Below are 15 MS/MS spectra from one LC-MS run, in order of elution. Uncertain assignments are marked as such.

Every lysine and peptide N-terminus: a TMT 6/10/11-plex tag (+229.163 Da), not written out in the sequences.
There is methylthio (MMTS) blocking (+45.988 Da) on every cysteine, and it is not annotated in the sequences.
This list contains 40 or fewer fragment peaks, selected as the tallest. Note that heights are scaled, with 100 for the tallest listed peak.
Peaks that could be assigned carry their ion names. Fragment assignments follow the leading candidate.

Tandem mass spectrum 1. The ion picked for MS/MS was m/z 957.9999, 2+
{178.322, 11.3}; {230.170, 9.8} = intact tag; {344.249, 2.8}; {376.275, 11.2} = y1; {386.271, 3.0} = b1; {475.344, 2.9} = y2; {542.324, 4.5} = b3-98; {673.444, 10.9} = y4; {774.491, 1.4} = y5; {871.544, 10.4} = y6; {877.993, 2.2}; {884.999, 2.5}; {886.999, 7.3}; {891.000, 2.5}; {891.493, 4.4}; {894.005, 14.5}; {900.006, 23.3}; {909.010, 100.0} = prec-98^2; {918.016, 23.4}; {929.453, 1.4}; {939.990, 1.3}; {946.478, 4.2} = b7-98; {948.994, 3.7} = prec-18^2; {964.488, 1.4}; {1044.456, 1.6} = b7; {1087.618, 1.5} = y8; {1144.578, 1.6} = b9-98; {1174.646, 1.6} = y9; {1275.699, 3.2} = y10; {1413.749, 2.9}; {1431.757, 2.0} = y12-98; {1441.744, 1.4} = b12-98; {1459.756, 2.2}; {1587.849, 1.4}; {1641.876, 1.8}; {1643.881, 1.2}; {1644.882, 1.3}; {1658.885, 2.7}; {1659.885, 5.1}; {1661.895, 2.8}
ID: RSS[+79.9663]TSSEPTPTVK
ID confidence: toss-up
Could also be: RS[+79.9663]STSSEPTPTVK, toss-up

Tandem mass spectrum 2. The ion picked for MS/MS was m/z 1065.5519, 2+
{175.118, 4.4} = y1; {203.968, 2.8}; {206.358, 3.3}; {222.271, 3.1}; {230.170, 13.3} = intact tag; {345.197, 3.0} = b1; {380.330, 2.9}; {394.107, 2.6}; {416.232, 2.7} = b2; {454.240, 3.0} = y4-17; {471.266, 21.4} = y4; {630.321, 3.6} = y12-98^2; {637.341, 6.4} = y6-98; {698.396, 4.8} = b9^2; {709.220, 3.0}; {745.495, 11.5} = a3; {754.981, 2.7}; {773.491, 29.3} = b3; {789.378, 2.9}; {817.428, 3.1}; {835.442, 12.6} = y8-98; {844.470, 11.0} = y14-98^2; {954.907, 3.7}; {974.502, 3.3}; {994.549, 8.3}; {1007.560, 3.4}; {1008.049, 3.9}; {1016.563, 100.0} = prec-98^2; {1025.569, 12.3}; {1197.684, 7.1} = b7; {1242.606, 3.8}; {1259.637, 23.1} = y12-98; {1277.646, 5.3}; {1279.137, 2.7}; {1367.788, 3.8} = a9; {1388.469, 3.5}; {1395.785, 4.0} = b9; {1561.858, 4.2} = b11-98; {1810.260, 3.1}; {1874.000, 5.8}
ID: DAKPPTEPTPS[+79.9663]PQAR
ID confidence: near certain
Could also be: n/a
Monoisotopic mass: 2129.0924 Da; Intensity explained: 76%; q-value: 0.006

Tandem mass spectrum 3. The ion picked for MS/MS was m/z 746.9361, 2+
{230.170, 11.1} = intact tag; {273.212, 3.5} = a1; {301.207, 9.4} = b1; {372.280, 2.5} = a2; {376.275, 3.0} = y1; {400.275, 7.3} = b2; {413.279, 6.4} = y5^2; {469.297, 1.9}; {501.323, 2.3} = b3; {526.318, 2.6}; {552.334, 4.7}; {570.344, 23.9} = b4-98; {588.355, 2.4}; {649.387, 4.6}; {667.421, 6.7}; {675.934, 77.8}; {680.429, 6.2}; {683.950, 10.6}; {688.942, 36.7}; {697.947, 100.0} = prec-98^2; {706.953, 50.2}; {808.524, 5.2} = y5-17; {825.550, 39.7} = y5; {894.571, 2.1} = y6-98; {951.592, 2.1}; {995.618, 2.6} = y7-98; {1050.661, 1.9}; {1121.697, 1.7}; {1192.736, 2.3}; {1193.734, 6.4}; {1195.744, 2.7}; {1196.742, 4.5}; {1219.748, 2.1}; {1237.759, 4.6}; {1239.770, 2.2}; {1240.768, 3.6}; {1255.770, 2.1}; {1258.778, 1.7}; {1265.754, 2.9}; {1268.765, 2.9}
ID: AVTS[+79.9663]PPRVK
ID confidence: near certain
Could also be: n/a
Monoisotopic mass: 1491.8580 Da; Intensity explained: 47%

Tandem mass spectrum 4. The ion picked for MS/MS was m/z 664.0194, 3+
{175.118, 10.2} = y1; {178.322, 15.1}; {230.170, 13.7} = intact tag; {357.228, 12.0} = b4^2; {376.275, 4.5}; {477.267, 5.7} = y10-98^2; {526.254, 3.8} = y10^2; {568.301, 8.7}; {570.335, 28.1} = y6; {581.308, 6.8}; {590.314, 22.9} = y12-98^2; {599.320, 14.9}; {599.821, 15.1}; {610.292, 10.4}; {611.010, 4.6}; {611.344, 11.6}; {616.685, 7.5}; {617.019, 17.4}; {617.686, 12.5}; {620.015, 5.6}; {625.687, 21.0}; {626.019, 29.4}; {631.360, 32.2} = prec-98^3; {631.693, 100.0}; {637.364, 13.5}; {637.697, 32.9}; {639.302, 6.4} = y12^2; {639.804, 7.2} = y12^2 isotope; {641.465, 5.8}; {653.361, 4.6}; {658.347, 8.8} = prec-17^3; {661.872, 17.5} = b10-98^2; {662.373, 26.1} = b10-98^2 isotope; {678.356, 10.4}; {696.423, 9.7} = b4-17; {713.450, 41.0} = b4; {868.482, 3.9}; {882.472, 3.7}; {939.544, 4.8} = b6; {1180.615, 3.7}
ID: LVRDPEGRTS[+79.9663]PLGGAR
ID confidence: very likely
Could also be: n/a
Monoisotopic mass: 1989.0360 Da; Intensity explained: 41%

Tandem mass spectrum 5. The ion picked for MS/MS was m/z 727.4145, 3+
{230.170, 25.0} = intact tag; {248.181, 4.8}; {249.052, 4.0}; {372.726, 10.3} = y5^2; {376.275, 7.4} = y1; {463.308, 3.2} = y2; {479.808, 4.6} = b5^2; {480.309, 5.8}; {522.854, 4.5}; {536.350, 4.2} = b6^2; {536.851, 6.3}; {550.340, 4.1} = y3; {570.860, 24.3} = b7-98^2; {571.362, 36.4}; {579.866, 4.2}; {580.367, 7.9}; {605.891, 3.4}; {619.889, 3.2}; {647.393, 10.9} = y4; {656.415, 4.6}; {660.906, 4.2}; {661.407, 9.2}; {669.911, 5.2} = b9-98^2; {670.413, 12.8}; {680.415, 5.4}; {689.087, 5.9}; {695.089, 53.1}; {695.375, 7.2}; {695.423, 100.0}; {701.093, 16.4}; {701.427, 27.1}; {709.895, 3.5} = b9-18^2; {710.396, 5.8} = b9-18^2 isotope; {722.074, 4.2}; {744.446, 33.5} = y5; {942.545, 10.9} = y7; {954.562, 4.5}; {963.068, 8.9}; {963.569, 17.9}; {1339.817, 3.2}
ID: GSLNKLS[+79.9663]PTPPSSK
ID confidence: near certain
Could also be: n/a
Monoisotopic mass: 2179.2222 Da; Intensity explained: 29%; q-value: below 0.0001

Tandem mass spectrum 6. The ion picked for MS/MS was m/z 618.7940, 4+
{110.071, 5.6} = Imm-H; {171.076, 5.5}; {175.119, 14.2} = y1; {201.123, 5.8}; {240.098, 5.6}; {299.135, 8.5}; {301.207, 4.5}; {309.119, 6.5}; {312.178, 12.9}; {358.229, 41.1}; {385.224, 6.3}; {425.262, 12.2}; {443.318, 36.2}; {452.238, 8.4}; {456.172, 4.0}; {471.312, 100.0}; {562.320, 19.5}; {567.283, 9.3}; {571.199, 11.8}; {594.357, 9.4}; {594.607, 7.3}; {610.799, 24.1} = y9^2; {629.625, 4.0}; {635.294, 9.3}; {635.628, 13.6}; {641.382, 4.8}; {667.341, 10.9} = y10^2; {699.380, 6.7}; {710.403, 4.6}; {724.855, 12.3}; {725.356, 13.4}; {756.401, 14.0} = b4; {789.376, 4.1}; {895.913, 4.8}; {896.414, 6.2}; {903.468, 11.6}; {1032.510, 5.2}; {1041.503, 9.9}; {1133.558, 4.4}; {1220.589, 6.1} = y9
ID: Y[+79.9663]VAICHPLLY[+79.9663]TIIM[+15.9949]SQR
ID confidence: toss-up
Could also be: n/a

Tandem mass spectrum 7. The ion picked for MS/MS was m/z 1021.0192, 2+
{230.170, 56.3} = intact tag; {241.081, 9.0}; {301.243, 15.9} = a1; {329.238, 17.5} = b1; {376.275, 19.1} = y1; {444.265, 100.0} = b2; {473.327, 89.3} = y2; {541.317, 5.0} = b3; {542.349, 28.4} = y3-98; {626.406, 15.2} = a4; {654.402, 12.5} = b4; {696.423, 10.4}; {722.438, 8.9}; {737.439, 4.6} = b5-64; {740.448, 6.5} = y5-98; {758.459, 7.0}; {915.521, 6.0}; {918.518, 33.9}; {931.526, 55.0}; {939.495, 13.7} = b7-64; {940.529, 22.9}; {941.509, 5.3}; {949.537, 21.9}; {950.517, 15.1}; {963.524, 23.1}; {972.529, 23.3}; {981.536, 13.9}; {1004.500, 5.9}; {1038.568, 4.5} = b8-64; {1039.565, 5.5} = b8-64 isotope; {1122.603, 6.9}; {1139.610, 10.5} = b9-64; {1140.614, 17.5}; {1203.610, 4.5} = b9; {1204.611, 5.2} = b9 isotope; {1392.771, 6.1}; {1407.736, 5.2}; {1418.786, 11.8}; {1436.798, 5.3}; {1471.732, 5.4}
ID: VDPIM[+15.9949]SDVTPTS[+79.9663]PK
ID confidence: very likely
Could also be: n/a
Monoisotopic mass: 2040.0256 Da; Intensity explained: 56%

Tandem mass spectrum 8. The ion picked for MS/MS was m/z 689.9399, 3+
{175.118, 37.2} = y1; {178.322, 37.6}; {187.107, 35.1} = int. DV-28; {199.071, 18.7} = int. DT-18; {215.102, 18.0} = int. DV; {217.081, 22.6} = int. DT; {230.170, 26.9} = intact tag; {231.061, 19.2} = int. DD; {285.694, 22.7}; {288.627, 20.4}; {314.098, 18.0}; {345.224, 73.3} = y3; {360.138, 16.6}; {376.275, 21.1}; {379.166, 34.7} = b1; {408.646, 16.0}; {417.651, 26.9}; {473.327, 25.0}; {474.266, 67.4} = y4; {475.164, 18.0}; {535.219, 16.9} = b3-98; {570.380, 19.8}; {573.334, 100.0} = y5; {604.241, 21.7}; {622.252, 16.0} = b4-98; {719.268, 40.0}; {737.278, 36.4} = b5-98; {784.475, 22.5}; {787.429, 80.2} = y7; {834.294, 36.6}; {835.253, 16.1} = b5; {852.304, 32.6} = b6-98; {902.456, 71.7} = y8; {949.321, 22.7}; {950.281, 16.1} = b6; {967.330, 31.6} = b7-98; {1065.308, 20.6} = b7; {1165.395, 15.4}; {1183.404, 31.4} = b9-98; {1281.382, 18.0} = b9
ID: CS[+79.9663]SSDDDTDVDVEGLR
ID confidence: toss-up
Could also be: CSS[+79.9663]SDDDTDVDVEGLR, toss-up; CSSS[+79.9663]DDDTDVDVEGLR, long shot

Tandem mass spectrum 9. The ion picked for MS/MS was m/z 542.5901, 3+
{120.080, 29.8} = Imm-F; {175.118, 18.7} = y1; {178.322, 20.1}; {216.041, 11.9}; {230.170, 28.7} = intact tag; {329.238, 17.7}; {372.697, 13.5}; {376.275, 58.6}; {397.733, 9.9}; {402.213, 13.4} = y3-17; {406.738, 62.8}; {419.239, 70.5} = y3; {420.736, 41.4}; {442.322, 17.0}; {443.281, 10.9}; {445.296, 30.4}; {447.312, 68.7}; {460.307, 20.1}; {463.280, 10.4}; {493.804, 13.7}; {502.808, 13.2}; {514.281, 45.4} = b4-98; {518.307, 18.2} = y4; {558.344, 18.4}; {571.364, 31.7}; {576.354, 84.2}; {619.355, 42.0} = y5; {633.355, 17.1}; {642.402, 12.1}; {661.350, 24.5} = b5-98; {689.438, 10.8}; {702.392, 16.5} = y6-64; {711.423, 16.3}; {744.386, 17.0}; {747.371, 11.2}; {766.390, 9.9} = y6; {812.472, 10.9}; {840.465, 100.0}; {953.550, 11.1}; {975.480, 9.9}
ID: AGS[+79.9663]SFTM[+15.9949]TVPFR
ID confidence: toss-up
Could also be: AGSS[+79.9663]FTM[+15.9949]TVPFR, toss-up; AGSSFT[+79.9663]M[+15.9949]TVPFR, long shot

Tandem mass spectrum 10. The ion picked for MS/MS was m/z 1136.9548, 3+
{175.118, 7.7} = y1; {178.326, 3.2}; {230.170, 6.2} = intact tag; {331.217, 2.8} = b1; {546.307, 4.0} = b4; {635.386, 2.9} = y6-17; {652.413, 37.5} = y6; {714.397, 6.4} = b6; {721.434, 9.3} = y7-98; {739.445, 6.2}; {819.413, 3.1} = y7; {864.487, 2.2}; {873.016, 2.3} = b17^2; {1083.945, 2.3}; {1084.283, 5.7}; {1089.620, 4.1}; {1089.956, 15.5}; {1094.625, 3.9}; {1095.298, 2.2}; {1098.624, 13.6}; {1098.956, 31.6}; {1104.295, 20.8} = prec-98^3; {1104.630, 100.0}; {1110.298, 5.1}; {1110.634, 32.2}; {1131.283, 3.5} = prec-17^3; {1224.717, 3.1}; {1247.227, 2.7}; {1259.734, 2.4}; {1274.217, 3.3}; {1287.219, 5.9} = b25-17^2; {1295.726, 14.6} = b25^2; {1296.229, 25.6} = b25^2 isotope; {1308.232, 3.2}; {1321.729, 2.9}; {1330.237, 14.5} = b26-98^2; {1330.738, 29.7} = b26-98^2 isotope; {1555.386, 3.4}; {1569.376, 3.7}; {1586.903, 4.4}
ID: TTGGPAPVVRPAIAGVATTTSLRADS[+79.9663]PPAVIR
ID confidence: toss-up
Could also be: n/a

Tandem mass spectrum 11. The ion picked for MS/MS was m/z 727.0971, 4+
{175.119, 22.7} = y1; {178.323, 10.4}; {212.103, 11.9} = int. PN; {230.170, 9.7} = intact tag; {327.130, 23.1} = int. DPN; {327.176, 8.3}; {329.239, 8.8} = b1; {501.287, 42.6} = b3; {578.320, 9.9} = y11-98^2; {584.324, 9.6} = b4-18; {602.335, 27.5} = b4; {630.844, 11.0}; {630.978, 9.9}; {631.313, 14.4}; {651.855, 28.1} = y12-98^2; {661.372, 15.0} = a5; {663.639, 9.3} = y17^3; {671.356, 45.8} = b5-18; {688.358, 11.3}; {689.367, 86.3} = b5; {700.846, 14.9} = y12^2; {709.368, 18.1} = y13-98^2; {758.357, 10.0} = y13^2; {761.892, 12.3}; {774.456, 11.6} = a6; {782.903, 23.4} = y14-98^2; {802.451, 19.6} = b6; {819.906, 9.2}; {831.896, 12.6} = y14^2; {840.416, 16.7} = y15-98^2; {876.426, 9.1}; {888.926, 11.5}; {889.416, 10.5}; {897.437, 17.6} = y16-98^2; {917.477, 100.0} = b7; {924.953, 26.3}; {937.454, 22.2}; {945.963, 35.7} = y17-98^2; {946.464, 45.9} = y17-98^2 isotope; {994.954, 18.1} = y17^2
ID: VGDTSLDPNDFDFTVTGRGSPS[+79.9663]RR
ID confidence: toss-up
Could also be: VGDTSLDPNDFDFTVTGRGS[+79.9663]PSRR, toss-up

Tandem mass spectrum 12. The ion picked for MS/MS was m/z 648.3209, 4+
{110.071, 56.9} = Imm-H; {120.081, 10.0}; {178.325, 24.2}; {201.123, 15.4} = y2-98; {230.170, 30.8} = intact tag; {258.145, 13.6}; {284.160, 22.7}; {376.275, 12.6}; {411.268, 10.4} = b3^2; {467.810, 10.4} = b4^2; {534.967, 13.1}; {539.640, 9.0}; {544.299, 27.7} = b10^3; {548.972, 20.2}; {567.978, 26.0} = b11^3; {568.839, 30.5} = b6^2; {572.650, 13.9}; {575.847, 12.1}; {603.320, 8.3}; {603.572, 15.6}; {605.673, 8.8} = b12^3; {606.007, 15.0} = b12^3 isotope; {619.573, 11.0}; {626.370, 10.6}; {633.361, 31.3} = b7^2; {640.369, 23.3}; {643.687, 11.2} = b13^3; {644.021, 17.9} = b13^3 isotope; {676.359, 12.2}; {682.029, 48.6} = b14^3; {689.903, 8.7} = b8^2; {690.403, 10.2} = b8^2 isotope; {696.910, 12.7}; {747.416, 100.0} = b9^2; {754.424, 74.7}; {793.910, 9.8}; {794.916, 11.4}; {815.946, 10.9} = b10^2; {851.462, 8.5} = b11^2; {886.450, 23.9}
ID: YKAISDELDHALNDM[+15.9949]TS[+79.9663]I
ID confidence: very likely
Could also be: YKAISDELDHALNDM[+15.9949]T[+79.9663]SI, long shot
Monoisotopic mass: 2589.2439 Da; Intensity explained: 57%

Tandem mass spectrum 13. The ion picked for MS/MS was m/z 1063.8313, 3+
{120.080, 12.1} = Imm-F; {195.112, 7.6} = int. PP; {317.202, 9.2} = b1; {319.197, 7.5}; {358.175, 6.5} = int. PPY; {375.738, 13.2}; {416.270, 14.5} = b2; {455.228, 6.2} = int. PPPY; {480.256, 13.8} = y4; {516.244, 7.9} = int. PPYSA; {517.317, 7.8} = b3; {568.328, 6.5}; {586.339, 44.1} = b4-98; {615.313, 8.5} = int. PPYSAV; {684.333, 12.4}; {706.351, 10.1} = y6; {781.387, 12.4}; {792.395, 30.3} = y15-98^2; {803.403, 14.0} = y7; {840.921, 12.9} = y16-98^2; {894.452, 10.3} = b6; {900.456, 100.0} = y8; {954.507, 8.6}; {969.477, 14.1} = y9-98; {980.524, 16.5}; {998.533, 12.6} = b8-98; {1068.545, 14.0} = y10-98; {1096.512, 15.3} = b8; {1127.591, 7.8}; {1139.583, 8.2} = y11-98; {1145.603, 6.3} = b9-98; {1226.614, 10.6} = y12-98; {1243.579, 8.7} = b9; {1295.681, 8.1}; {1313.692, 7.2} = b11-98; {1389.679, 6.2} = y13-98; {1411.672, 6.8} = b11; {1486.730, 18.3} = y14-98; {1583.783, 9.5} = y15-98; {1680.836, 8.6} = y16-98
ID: SVTS[+79.9663]PISDFPAPPPYSAVS[+79.9663]PPPEAFSR
ID confidence: near certain
Could also be: n/a
Monoisotopic mass: 3188.4712 Da; Intensity explained: 83%

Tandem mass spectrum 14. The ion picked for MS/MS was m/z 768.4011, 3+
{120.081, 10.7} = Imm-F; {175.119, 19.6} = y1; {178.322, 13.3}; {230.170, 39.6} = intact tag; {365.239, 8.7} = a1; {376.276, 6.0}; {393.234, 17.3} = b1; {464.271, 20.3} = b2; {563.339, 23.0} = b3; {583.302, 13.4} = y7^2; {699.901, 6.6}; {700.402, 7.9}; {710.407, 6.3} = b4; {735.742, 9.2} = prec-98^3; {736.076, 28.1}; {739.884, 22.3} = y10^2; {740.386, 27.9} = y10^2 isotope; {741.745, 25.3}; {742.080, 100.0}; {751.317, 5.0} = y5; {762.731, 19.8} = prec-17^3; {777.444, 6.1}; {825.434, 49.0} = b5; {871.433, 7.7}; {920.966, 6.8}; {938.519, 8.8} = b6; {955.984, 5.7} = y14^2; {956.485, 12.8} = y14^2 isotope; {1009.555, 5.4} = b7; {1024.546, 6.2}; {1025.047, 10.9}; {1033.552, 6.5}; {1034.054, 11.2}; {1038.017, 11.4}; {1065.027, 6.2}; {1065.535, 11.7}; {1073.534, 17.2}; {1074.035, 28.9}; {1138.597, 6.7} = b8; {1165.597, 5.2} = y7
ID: YAVFDLAEGKSY[+79.9663]VFR
ID confidence: very likely
Could also be: n/a
Monoisotopic mass: 2302.1805 Da; Intensity explained: 51%; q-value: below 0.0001

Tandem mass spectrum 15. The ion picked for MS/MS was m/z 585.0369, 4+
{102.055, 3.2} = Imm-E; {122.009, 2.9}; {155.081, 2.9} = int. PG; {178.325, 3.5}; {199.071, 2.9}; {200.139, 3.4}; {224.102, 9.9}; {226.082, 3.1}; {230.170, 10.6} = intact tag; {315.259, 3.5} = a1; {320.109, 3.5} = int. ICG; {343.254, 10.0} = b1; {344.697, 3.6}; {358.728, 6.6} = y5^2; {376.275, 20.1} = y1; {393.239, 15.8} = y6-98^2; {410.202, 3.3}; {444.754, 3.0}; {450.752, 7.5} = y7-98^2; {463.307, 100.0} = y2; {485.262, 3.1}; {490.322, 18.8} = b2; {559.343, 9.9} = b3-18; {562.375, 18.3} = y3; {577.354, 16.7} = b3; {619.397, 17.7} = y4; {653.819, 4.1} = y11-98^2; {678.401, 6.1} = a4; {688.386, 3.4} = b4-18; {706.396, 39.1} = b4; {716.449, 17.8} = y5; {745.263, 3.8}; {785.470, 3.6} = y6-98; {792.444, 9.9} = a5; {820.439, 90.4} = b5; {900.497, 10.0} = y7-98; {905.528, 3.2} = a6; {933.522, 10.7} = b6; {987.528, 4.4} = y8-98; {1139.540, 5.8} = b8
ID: IFSENICGLSDS[+79.9663]PGVSK
ID confidence: near certain
Could also be: n/a
Monoisotopic mass: 2336.1199 Da; Intensity explained: 92%; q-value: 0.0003

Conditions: Derived from Mus musculus. Experimental condition: strain: C57BL/6J; material: quadriceps muscle; extract: TiO2 phosphopeptide enrichment (acetyl-lysine flow-through); sex: female; mixed groups: young, aged, aged + Corylin, pooled reference. Cleaved with trypsin. The data come from Orbitrap Fusion Lumos.